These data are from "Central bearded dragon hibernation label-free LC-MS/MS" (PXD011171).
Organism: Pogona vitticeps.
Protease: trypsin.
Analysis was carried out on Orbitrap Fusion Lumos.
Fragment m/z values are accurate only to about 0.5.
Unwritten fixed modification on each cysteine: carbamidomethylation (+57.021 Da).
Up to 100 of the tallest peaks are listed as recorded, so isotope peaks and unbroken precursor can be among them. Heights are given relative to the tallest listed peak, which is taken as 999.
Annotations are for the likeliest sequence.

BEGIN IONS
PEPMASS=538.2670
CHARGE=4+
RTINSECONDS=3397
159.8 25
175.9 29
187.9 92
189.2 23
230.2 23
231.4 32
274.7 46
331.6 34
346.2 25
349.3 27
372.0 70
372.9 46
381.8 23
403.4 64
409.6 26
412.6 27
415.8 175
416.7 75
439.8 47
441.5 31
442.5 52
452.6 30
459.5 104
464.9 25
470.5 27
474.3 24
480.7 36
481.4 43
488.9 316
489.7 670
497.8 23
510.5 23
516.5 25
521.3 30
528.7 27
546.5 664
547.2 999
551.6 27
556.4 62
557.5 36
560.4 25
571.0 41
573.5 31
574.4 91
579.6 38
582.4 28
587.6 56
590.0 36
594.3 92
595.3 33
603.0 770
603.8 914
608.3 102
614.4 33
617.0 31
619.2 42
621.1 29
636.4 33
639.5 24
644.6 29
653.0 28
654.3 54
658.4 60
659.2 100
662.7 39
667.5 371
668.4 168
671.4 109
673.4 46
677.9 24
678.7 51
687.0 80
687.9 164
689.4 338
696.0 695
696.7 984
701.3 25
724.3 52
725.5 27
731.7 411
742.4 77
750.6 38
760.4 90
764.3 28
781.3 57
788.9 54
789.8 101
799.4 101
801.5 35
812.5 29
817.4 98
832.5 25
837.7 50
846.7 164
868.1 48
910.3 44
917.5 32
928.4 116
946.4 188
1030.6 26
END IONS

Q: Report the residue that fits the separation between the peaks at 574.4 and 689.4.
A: The match is aspartate (D): gap 115.0, residue mass 115.0.

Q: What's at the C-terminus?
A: Arginine, R.

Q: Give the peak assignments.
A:
459.5,y3
488.9,y8^2
546.5,y9^2
574.4,b6
603.0,y10^2
667.5,y11^2
671.4,b7-H2O
689.4,b7
696.0,y12^2
731.7,y13^2
760.4,b8
799.4,b9-H2O
817.4,b9
846.7,y15^2 or b17^2
928.4,b10-H2O
946.4,b10

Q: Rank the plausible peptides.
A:
  SGEGQDDAGELDFSGLLKRR - 99%